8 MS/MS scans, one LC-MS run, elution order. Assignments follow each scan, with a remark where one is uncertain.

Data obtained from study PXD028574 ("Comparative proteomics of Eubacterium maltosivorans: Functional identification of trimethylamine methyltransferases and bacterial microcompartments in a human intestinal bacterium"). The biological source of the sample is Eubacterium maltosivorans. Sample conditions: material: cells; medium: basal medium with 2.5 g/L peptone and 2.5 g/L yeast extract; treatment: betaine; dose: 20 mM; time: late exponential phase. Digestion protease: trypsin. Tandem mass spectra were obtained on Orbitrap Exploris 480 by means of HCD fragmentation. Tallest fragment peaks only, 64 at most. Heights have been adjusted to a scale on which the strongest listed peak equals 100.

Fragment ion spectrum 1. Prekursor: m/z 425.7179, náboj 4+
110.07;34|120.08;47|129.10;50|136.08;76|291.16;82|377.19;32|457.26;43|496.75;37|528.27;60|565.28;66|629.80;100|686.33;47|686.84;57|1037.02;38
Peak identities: 457.26 (y4); 496.75 (y8(2+)); 565.28 (y9(2+)); 377.19 (y9(3+)); 629.80 (y10(2+)); 686.33 (y11(2+)); 110.07 (Imm-H); 136.08 (Imm-Y)
Peptide call: TQVIEHDRTYPQGR
How sure: very likely, 90%
Chemical formula: C72H114N24O24 | Intensity explained: 56% | Bonds covered: 5 of 13 | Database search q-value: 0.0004 | Organism: Eubacterium maltosivorans

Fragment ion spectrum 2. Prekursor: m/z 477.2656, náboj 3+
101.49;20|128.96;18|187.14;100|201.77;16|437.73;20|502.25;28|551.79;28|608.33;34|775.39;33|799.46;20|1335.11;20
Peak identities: 775.39 (y6); 437.73 (y7(2+)); 502.25 (y8(2+)); 551.79 (y9(2+)); 608.33 (y10(2+)); 187.14 (a2)
Peptide call: TIIVEVNKNM[Oxidation]PR
How sure: very likely, 90%
Chemical formula: C61H108N18O19S | Intensity explained: 72% | Bonds covered: 5 of 11 | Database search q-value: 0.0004 | Organism: Eubacterium maltosivorans

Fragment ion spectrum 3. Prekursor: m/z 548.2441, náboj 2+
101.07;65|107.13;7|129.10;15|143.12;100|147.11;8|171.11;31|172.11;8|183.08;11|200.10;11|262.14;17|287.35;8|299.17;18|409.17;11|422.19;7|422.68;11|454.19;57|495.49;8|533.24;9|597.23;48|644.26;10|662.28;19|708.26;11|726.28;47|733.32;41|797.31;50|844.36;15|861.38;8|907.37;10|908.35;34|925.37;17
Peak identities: 147.11 (y1); 262.14 (y2); 409.17 (y3); 597.23 (y5); 726.28 (y6); 797.31 (y7); 925.37 (y8); 171.11 (b2); 299.17 (b3); 129.10 (y1-18); 533.24 (y5-64); 708.26 (y6-18); 733.32 (y7-64); 907.37 (y8-18); 908.35 (y8-17); 454.19 (y8-18(2+)); 143.12 (a2); 172.11 (int. QA-28); 200.10 (int. QA); 101.07 (Imm-Q)
Peptide call: GLQAEGMM[Oxidation]DK
How sure: very likely, 90%
Close rivals: GLQAEGM[Oxidation]MDK - long shot, 10%
These differ only in where the modification sits.
Chemical formula: C43H74N12O17S2 | Intensity explained: 85% | Bonds covered: 7 of 9 | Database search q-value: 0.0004 | Organism: Eubacterium maltosivorans

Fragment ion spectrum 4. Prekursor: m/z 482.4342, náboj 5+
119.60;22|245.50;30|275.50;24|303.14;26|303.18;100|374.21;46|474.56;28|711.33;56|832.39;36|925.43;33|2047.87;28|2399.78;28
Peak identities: 303.18 (y3); 374.21 (y4); 711.33 (b12(2+)); 474.56 (b12(3+)); 832.39 (b14(2+)); 925.43 (b16(2+))
Peptide call: VGDKHKMEMHIDIEEGNAAGAR
How sure: toss-up, 60%

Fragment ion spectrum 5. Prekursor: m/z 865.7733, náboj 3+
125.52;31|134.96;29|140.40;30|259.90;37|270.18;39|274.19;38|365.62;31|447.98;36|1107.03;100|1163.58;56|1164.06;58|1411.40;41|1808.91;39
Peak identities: 274.19 (y2); 1107.03 (y21(2+)); 1163.58 (y22(2+)); 270.18 (b3)
Peptide call: VAVIGYGSQGHAHALNMKESGVDVR
How sure: toss-up, 60%

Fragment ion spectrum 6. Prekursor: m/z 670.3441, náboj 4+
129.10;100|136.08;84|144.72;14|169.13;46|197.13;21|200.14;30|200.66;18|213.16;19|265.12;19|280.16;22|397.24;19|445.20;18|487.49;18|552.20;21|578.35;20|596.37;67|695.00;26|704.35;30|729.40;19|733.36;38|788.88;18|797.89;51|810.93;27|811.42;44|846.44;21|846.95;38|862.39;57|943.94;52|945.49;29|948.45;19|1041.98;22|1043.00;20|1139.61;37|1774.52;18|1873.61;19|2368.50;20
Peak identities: 704.35 (y6); 945.49 (y8); 733.36 (y12(2+)); 797.89 (y13(2+)); 862.39 (y14(2+)); 943.94 (y15(2+)); 1041.98 (y17(2+)); 695.00 (y17(3+)); 200.14 (b2); 596.37 (b6); 129.10 (y1-18); 788.88 (y13-18(2+)); 280.16 (b3-17); 169.13 (int. PV-28); 197.13 (int. PV); 397.24 (int. PVTV); 136.08 (Imm-Y)
Peptide call: AKPVTVPVYEENDYKIQAEDIEK
How sure: very likely, 90%
Chemical formula: C120H188N28O41 | Intensity explained: 62% | Bonds covered: 8 of 22 | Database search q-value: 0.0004 | Organism: Eubacterium maltosivorans

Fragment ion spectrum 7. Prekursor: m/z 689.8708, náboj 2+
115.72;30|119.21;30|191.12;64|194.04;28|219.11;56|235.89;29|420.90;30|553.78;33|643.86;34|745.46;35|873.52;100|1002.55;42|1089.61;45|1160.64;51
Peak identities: 745.46 (y7); 873.52 (y9); 1002.55 (y10); 1089.61 (y11); 1160.64 (y12); 219.11 (b2); 191.12 (a2)
Peptide call: AFASEGASLVLTGR
How sure: very likely, 90%
Chemical formula: C60H99N17O20 | Intensity explained: 65% | Bonds covered: 5 of 13 | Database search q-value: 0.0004 | Organism: Eubacterium maltosivorans

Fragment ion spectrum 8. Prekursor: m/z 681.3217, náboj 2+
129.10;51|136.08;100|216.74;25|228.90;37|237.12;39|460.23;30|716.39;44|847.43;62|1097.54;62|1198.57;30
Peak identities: 716.39 (y6); 847.43 (y7); 1097.54 (y9); 1198.57 (y10); 237.12 (a2); 136.08 (Imm-Y)
Peptide call: YTSYMEEIIGR
How sure: very likely, 90%
Chemical formula: C60H92N14O20S | Intensity explained: 70% | Bonds covered: 4 of 10 | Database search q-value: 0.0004 | Organism: Eubacterium maltosivorans